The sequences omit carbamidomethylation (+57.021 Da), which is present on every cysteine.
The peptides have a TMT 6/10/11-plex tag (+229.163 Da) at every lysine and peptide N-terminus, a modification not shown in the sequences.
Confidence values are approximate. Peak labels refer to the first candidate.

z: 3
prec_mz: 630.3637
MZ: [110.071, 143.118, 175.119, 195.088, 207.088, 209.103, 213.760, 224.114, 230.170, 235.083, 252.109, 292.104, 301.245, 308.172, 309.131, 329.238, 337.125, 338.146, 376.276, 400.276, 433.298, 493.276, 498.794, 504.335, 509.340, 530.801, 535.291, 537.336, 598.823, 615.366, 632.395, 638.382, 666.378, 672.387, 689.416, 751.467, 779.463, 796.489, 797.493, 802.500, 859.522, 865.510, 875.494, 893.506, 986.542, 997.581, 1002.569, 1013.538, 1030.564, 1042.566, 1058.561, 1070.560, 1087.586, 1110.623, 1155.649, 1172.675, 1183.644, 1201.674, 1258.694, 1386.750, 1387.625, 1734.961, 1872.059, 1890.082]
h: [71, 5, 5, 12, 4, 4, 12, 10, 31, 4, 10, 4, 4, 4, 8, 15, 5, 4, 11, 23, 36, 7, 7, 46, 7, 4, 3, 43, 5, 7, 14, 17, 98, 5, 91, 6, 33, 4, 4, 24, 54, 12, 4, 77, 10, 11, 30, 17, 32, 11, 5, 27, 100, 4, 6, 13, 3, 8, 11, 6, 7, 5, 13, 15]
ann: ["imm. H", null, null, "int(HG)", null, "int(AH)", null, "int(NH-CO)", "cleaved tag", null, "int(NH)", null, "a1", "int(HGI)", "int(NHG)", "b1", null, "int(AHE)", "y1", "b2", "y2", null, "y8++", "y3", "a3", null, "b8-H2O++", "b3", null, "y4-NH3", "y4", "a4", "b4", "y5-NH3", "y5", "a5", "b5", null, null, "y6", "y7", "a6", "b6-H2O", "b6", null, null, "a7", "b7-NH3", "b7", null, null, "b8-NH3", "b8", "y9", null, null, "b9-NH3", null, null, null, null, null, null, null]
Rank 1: VAHEINHGIGQAGK
Confidence: confident
Mods: only the fixed ones
Formula: C77[13C]8H139N23[15N]2O23
Monoisotopic mass: 1888.0685 Da
Mass error: +0.4 ppm
Explained intensity: 85%
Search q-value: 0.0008
From protein: Suprabasin (SBSN, Q6UWP8)
Taxon: Homo sapiens
Measured neutral mass: 1888.069 Da
Stretches of unproven order: none

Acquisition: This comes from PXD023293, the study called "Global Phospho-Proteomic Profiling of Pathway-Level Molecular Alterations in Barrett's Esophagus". The biological source of the sample is Homo sapiens. The sample: material: esophageal biopsy; multiplexed: Barrett's esophagus, paired adjacent normal and non-Barrett's control biopsies. The digest was prepared with trypsin. Which instrument? Q Exactive HF-X. Processing: isotope clusters collapsed and converted to charge 1; other peaks left as measured.